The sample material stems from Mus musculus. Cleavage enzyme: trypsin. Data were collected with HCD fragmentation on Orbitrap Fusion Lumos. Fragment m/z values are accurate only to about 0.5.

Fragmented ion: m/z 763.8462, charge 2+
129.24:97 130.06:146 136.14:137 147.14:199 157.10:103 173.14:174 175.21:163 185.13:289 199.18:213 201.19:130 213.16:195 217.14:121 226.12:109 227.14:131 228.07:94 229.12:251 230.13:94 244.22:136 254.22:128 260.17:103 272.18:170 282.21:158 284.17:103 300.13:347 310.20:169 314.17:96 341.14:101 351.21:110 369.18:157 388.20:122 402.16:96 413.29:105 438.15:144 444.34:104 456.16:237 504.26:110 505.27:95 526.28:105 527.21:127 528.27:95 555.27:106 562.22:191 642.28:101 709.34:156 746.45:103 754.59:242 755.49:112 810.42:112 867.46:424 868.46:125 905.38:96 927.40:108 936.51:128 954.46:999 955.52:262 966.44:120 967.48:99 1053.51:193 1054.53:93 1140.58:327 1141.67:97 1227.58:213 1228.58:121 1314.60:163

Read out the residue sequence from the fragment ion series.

The precursor has m/z 763.8462 and charge 2+, which gives a neutral mass of 1525.678 Da.

y ions in order from the C-terminus, measured from water plus a proton (19.018):
y1 175.21: +156.19 = R
y(n) 402.16: +226.95 = a gap that may be A + R, or K/Q + V, or L/I + N (this step gives no order)
y(n) 505.27: +103.11 = C
y(n) 562.22: +56.95 = G
y(n) 709.34: +147.12 = F
y(n) 810.42: +101.08 = T
y(n) 867.46: +57.04 = G
y(n) 954.46: +87.00 = S
y(n) 1053.51: +99.05 = V
y(n) 1140.58: +87.07 = S
y(n) 1227.58: +87.00 = S
y(n) 1314.60: +87.02 = S
Interval from the last y ion to the full peptide (MH+): 212.09 = a gap that may be D + P, or L/I + V (this step gives no order)

From a start of one proton (1.007), the b ions read from the N-terminal end:
b2 213.16: +212.15 = a gap that may be D + P, or L/I + V (this step gives no order)
b3 300.13: +86.97 = S

Result: [212.15]SSSVSGTFGC[226.95]R, incomplete where a mass is shown.

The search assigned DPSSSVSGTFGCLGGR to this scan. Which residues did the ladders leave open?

DP weighs 212.080, for the gap of 212.15.
LGG weighs 227.127, for the gap of 226.95.
Whole peptide: calculated 1525.683 Da, measured 1525.678.

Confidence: high
Marked peaks:
y1-H2O	157.10
y1	175.21
a2	185.13
b2	213.16
a3 or y3-NH3	272.18
b3-H2O	282.21
b3	300.13
b4-H2O	369.18
y4	402.16
b5-H2O	456.16
y5	505.27
b6-H2O	555.27
y6	562.22
b7-H2O	642.28
y7	709.34
y8	810.42
y9	867.46
y9+i	868.46
y10	954.46
y10+i	955.52
y11	1053.51
y11+i	1054.53
y12	1140.58
y12+i	1141.67
y13	1227.58
y13+i	1228.58
y14	1314.60